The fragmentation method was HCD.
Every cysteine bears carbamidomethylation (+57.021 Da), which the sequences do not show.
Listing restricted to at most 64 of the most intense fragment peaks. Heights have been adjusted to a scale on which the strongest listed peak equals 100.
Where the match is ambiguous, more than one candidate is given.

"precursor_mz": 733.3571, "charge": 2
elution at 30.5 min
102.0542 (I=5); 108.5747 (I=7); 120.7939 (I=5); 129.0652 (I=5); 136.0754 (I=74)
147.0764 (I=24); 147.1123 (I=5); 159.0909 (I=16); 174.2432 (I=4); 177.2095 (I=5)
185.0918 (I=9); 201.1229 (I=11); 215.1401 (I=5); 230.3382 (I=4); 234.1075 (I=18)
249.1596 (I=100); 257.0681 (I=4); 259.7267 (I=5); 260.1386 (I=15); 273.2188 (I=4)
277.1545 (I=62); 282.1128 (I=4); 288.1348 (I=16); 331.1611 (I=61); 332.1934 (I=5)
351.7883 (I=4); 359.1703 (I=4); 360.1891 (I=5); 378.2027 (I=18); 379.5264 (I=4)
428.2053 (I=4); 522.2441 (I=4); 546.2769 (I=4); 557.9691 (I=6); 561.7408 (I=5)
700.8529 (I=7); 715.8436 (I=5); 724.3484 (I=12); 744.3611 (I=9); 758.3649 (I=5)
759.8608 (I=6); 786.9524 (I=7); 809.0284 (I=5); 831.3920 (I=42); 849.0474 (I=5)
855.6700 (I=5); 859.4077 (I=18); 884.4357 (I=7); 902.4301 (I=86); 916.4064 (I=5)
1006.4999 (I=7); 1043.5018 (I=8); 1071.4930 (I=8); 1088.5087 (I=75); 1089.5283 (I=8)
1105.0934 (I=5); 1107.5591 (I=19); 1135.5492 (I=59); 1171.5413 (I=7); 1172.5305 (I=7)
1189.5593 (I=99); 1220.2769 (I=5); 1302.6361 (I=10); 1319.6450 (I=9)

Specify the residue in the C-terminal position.
That is glutamine (Q).

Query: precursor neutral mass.
1464.700 Da, from (m/z − 1.00728) × 2.

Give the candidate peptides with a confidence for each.
* YLTWASRQEPSQ, high

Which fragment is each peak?
102.0542 Imm-E | 129.0652 y1-H2O | 136.0754 Imm-Y | 147.0764 y1 | 159.0909 Imm-W | 185.0918 int(PS) | 215.1401 int(LT) | 234.1075 y2 | 249.1596 a2 | 260.1386 int(TW-CO) | 277.1545 b2 | 288.1348 int(TW) | 331.1611 y3 | 359.1703 int(TWA) | 360.1891 b3-H2O | 378.2027 b3 | 546.2769 b4-H2O | 724.3484 p-H2O^2+ | 744.3611 y6 | 831.3920 y7 | 902.4301 y8 | 1006.4999 b8 | 1071.4930 y9-NH3 | 1088.5087 y9 | 1107.5591 a9 | 1135.5492 b9 | 1171.5413 y10-H2O | 1172.5305 y10-NH3 | 1189.5593 y10 | 1302.6361 y11 | 1319.6450 b11

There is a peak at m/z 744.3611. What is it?
The identity of the m/z 744.3611 peak is y6: the last 6 residues (RQEPSQ), charge 1+.

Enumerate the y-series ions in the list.
y1, y2, y3, y6, y7, y8, y9, y10 and y11.